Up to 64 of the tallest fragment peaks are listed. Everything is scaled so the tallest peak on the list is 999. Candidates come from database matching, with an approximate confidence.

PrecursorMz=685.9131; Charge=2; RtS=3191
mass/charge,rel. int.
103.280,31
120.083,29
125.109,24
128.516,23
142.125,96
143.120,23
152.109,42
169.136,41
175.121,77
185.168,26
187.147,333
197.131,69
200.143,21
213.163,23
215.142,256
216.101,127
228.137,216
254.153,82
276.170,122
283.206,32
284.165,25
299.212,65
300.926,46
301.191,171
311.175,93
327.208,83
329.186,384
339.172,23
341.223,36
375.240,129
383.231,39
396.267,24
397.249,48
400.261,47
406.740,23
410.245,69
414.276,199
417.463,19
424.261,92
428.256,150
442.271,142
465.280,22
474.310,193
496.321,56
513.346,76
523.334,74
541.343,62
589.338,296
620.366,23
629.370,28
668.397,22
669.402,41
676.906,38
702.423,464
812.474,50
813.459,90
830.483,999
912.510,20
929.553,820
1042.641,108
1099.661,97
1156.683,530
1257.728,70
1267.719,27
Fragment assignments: 175.12 -> y1 +R, 276.17 -> y2 +T, 375.24 -> y3 +V, 474.31 -> y4 +V, 589.34 -> y5 +D, 702.42 -> y6 +L, 830.48 -> y7 +Q, 929.55 -> y8 +V, 465.28 -> y8^2+, 1042.64 -> y9 +L, 1099.66 -> y10 +G, 1156.68 -> y11 +G, 1257.73 -> y12 +T, 629.37 -> y12^2+, 215.14 -> b2 +LT, 329.19 -> b4 +GG, 442.27 -> b5 +L, 541.34 -> b6 +V, 669.40 -> b7 +Q, 812.47 -> y7-H2O, 813.46 -> y7-NH3, 406.74 -> y7-H2O^2+, 620.37 -> y12-H2O^2+, 197.13 -> b2-H2O, 254.15 -> b3-H2O, 311.18 -> b4-H2O, 424.26 -> b5-H2O, 523.33 -> b6-H2O, 187.15 -> a2, 301.19 -> a4, 414.28 -> a5, 513.35 -> a6, 676.91 -> prec-H2O^2+, 185.17 -> internal-LV-CO, 200.14 -> internal-VQ-CO, 213.16 -> internal-LV, 216.10 -> internal-TGG, 228.14 -> internal-VQ, 327.21 -> internal-GGLV, 341.22 -> internal-LVQ
Peptide matches:
- LTGGLVQLDVVTR	99%
Modified residues: none | Calculated monoisotopic mass: 1369.7929 Da | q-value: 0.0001 | Protein: UvrABC system protein A (uvrA, A0A9Q3SZ75) | Species: Leuconostoc gasicomitatum | Residues the ladder does not order: none

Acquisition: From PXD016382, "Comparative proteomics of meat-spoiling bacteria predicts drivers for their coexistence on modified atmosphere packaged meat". Recorded for this sample: material: bacterial cells; medium: meat simulation medium; time: exponential growth phase. Proteins were subjected to digestion with trypsin. MS2 spectra: HCD, acquired on Q Exactive HF-X.